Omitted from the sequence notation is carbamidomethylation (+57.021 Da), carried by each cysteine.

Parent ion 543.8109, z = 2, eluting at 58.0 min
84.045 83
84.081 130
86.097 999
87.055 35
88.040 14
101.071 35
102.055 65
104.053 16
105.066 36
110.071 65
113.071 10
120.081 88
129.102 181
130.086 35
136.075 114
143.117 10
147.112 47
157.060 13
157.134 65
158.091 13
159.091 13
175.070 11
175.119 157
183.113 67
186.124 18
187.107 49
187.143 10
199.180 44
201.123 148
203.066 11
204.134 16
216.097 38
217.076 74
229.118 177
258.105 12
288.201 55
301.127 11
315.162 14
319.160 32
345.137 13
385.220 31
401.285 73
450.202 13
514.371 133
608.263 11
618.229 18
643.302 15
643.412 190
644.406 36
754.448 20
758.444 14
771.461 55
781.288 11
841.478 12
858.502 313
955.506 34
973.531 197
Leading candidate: IDSQELLLR [99%]
Chemical formula: C47H83N13O16; Precursor error: -0.8 ppm; Matched intensity: 68%; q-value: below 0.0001; Organism: Streptococcus mutans; Neutral mass: 1085.607 Da
Labelled peaks: [(175.12, "y1 +R"), (288.20, "y2 +L"), (401.29, "y3 +L"), (514.37, "y4 +L"), (643.41, "y5 +E"), (771.46, "y6 +Q"), (858.50, "y7 +S"), (973.53, "y8 +D"), (229.12, "b2 +ID"), (158.09, "y1-NH3"), (754.45, "y6-NH3"), (841.48, "y7-NH3"), (955.51, "y8-H2O"), (201.12, "a2"), (175.07, "int DS-CO"), (203.07, "int DS"), (216.10, "int SQ"), (345.14, "int SQE"), (84.05, "imm. E-H2O"), (86.10, "imm. L/I"), (88.04, "imm. D"), (101.07, "imm. Q"), (102.06, "imm. E")]

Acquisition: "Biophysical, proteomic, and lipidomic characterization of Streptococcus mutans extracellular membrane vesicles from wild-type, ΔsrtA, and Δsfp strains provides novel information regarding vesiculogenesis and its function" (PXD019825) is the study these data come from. Material from Streptococcus mutans serotype C was analysed. Sample conditions: material: cytoplasmic membrane; medium: Terleckyj defined medium; genotype: srtA deletion. Peptides were generated by digestion with trypsin. Spectrometer: Q Exactive HF.